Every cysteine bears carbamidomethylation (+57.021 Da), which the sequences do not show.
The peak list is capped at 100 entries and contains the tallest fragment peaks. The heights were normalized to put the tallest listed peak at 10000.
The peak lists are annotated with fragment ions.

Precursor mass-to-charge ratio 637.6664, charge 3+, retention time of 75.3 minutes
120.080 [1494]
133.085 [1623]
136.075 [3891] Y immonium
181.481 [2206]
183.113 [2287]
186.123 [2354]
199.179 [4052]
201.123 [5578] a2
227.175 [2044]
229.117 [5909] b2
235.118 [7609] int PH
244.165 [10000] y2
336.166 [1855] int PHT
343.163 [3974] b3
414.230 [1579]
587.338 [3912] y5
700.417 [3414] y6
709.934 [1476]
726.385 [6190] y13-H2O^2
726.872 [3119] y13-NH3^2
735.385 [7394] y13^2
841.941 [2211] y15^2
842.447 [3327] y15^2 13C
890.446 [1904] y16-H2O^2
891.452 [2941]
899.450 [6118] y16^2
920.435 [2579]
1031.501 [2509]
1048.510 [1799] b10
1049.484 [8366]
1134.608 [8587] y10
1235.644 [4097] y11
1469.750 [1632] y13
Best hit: LDNVPHTPSSYIETLPK (very strong)
Modifications: none
Calculated monoisotopic mass: 1909.9785 Da
Share of listed intensity explained: 72%
Cleavages seen: 10 of 16
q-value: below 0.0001
Source protein: Nucleosome assembly protein 1-like 4 (NAP1L4, Q99733)
Organism: Homo sapiens

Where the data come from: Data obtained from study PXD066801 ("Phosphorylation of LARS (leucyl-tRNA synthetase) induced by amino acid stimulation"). Sample species: Homo sapiens. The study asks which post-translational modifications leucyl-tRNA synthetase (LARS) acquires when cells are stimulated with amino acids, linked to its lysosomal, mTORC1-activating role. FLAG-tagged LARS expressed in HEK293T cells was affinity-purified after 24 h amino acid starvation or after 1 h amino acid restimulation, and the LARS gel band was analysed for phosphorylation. Sample details: strain: HEK293T; material: cells; genotype: overexpression of FLAG-tagged LARS; extract: anti-FLAG affinity purification, in-gel digest of LARS band. Proteolysis: trypsin. Recorded on Orbitrap Eclipse.